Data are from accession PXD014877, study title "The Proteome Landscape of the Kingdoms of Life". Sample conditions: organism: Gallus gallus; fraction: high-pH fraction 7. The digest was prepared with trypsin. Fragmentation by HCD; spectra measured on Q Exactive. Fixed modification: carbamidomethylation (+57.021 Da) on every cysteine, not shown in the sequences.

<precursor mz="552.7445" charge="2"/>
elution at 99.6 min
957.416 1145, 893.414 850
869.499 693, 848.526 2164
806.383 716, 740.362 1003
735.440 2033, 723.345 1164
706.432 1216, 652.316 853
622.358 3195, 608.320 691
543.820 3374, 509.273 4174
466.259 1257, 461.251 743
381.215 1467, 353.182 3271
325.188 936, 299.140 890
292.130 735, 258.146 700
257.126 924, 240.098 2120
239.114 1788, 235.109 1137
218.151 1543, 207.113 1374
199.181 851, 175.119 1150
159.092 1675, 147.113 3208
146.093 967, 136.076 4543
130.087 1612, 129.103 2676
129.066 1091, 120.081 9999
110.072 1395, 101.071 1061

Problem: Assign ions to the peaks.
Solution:
147.11,y1
461.25,y3
608.32,y4
723.35,y5
957.42,y7
235.11,b2
129.10,y1-H2O
130.09,y1-NH3
258.15,y2-NH3
806.38,y6-CH4SO
893.41,y7-CH4SO
207.11,a2
101.07,immonium Q
120.08,immonium F
159.09,immonium W

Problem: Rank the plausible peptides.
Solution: FSM[+15.9949]DFWQK, probability 99%

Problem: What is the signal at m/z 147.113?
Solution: The ion y1 accounts for m/z 147.113: the last residue (K), charge 1+.

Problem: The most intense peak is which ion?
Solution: The peak at m/z 120.081 belongs to immonium F, i.e. the immonium ion of phenylalanine.

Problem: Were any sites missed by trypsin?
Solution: Count: 0.